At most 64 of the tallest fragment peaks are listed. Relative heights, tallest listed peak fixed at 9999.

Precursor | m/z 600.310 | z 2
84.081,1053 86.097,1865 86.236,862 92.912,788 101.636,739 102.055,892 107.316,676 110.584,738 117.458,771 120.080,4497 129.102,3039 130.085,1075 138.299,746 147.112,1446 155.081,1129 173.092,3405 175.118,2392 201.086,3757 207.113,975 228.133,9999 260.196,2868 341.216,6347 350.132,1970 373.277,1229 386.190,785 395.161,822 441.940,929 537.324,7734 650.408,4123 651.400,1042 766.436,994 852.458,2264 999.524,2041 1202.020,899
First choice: AEFSDIPHKR [confident, 99%]
Molecular formula: C53H82N16O16
Calculated mass: 1198.6095 Da
Share of listed intensity explained: 48%
Bonds covered: 5 of 9
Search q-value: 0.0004
Protein's organism: Nitrospira moscoviensis
Neutral mass: 1198.605 Da
Order not shown by the fragments: A1-E2, S4-D5, P7-K9
Peak annotations:
m/z 84.081: immonium K-NH3
m/z 86.097: immonium L/I
m/z 102.055: immonium E
m/z 120.080: immonium F
m/z 173.092: a2
m/z 175.118: y1
m/z 201.086: b2
m/z 350.132: int(FSD)
m/z 537.324: y4
m/z 650.408: y5
m/z 852.458: y7
m/z 999.524: y8

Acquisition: The sample under study is from Nitrospira moscoviensis. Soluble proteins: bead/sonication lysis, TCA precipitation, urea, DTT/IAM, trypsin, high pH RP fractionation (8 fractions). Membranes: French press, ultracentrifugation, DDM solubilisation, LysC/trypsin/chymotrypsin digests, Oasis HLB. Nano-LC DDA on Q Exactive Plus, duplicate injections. Experimental condition: run type: fraction series; strain: M-1; genome: NZ_CP011801.1; material: cells; medium: NOB mineral salts medium with nitrite; setting: membrane bioreactor, steady state; extract: soluble protein fraction, high pH reversed-phase fractionated; fraction: high pH fraction 3. Digested with trypsin.